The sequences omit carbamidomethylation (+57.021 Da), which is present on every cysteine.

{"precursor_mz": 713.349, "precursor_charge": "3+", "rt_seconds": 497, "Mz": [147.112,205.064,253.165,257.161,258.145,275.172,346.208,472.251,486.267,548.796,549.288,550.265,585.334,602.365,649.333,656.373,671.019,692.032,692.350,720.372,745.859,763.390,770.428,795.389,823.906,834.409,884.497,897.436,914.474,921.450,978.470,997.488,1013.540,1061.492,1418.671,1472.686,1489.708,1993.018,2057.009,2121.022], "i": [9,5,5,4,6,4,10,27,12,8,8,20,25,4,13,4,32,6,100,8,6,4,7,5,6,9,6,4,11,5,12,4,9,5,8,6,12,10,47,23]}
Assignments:
147.112,y1
275.172,y2
346.208,y3
550.265,y5
649.333,y6
720.372,y7
834.409,y8
921.450,y9
978.470,y10
472.251,b4
585.334,b5
884.497,b8
1013.540,b9
1418.671,b13
1489.708,b14
257.161,y2-H2O
258.145,y2-NH3
486.267,y5-CH4SO
656.373,y7-CH4SO
914.474,y10-CH4SO
253.165,b2-NH3
1472.686,b14-NH3
Possible sequences:
1. LRSDIKGNEM(+15.99)GSNAVGM(+15.99)AQK	99%
PTMs: oxidation on M10 and oxidation on M17 | Protein match: Uncharacterized protein (SMACR_03826, A0A8S8ZLJ8) | Protein positions: 229-248 | Protein's organism: Sordaria macrospora | Precursor neutral mass: 2137.025 Da | Order not shown by the fragments: L1-D4, K6-N8, G16-M17

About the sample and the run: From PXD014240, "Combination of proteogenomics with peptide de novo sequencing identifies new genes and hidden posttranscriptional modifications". The sample was taken from Sordaria macrospora. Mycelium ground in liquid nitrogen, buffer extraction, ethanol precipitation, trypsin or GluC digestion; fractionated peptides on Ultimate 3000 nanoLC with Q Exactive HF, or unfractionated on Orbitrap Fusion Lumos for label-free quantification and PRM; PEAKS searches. Experimental condition: strain: R19027 (wild type); genotype: wild type; genome: PRJNA391581; material: mycelium; time: 7 days; medium: BMM liquid medium; method: trypsin digestion, pH 8. Enzymatic digestion was performed using trypsin.